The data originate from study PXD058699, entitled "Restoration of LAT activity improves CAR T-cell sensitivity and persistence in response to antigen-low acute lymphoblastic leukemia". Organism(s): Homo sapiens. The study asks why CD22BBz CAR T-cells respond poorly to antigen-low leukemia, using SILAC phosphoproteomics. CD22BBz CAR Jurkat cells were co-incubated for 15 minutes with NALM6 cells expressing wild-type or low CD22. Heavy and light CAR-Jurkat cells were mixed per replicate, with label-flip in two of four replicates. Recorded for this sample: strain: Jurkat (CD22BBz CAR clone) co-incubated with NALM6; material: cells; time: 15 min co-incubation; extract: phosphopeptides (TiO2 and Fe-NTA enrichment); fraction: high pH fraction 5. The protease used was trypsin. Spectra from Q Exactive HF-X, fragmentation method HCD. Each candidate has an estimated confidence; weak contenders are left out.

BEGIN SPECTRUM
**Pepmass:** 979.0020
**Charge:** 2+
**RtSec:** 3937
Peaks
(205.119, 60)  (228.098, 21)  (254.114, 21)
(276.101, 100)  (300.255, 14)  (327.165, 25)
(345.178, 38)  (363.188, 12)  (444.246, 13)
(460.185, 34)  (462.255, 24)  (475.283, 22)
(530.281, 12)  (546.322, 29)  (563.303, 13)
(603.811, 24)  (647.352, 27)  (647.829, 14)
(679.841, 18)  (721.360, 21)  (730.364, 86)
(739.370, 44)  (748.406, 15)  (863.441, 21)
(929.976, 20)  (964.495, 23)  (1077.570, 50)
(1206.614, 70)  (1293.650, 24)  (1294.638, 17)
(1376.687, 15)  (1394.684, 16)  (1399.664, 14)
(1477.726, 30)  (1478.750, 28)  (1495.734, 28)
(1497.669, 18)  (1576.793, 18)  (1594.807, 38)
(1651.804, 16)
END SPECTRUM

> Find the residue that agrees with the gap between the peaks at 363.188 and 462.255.
Subtraction gives 99.067, which matches the residue mass of valine (V) (99.068).

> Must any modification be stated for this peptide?
Yes - a SILAC label on K1.

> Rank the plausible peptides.
K(+4.03)ENVATTDTLESTTVGTSV
ID confidence: near certain

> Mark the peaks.
205.119 is y2+; 345.178 is y4-H2O+; 363.188 is y4+; 444.246 is y5-H2O+; 462.255 is y5+; 475.283 is b4+; 530.281 is b10-H2O++; 546.322 is b5+; 563.303 is y6+; 603.811 is b11++; 739.370 is b14-H2O++; 748.406 is b7+; 863.441 is b8+; 964.495 is b9+; 1077.570 is b10+; 1206.614 is b11+; 1293.650 is b12+; 1376.687 is b13-H2O+; 1394.684 is b13+; 1477.726 is b14-H2O+; 1495.734 is b14+; 1576.793 is b15-H2O+; 1594.807 is b15+; 1651.804 is b16+

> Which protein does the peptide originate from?
Lysine--tRNA ligase (KARS1, Q15046), residues 579 to 597.

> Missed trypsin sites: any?
No missed sites.

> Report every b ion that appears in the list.
b4, b5, b7, b8, b9, b10, b11, b12, b13, b14, b15 and b16.

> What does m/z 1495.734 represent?
At m/z 1495.734 the ion is b14+, which denotes the first 14 residues (KENVATTDTLESTT), charge 1+.